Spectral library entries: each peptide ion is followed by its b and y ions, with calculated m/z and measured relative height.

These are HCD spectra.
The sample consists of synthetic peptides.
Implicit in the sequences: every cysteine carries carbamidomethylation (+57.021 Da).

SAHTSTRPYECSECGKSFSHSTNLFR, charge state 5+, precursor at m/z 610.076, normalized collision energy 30
159.076 (15) b2
175.119 (21) y1
296.135 (46) b3
322.187 (13) y2
369.201 (3) y6++
371.186 (3) b7++
397.183 (13) b4
435.271 (21) y3
437.730 (15) y7++
460.905 (3) y12+++
481.246 (8) y8++
514.249 (18) y13+++
549.314 (56) y4
554.780 (3) y9++
557.263 (5) y14+++
565.765 (13) b10++
586.274 (3) y15+++
598.296 (56) y10++
639.617 (3) y16+++
645.780 (15) b11++
650.362 (82) y5
662.344 (10) y11++
689.296 (62) b12++
690.855 (31) y12++
724.974 (8) b19+++
737.394 (100) y6
753.818 (18) b13++
769.337 (10) y19+++
770.660 (10) b20+++
770.870 (28) y13++
835.391 (15) y14++
855.053 (5) y21+++
871.368 (8) b23+++
874.453 (10) y7
878.907 (10) y15++
884.064 (8) y22+++
917.747 (5) y23+++
961.485 (10) y8
1195.585 (3) y10

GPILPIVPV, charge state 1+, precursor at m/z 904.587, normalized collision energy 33
155.081 (28) b2
215.139 (71) y2
268.166 (100) b3
314.207 (22) y3
381.250 (41) b4
478.302 (24) b5
524.344 (19) y5
591.386 (23) b6
637.428 (2) y6
690.455 (32) b7

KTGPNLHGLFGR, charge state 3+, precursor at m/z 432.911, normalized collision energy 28
175.119 (3) y1
230.150 (3) b2
232.140 (3) y2
343.690 (19) y6++
374.709 (8) b7++
379.209 (12) y3
400.232 (3) y7++
403.219 (5) b8++
457.254 (2) y8++
492.293 (9) y4
498.267 (4) b5
505.780 (27) y9++
534.291 (69) y10++
549.314 (66) y5
584.815 (100) y11++
611.351 (10) b6
686.373 (26) y6
799.457 (5) y7
913.500 (3) y8